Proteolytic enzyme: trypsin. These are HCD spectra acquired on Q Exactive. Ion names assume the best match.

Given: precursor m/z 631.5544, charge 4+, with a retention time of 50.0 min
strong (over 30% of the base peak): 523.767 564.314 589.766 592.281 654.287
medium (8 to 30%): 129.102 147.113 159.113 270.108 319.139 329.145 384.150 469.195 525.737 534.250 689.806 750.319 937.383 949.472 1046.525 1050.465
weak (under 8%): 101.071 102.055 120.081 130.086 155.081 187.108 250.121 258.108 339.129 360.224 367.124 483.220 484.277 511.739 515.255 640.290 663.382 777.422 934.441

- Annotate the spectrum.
  101.071 = immonium Q, 102.055 = immonium E, 120.081 = immonium F, 129.102 = y1-H2O+, 130.086 = y1-NH3+, 147.113 = y1+, 155.081 = int PG, 159.113 = a2+, 187.108 = b2+, 258.108 = int QE, 270.108 = int PGD, 319.139 = int GFN, 329.145 = int QEA, 360.224 = y3+, 384.150 = int PGDN, 469.195 = b8++, 483.220 = int PGDNV, 515.255 = y10-NH3++, 523.767 = y10++, 525.737 = b9++, 564.314 = y5+, 589.766 = b10++, 654.287 = b11++, 663.382 = y6+, 689.806 = b12++, 777.422 = y7+, 937.383 = b8+, 949.472 = y9+, 1046.525 = y10+, 1050.465 = b9+

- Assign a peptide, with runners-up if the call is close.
  SVEM[Oxidation]HHEALQEAVPGDNVGFNVK 99%

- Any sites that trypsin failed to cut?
  No site was missed.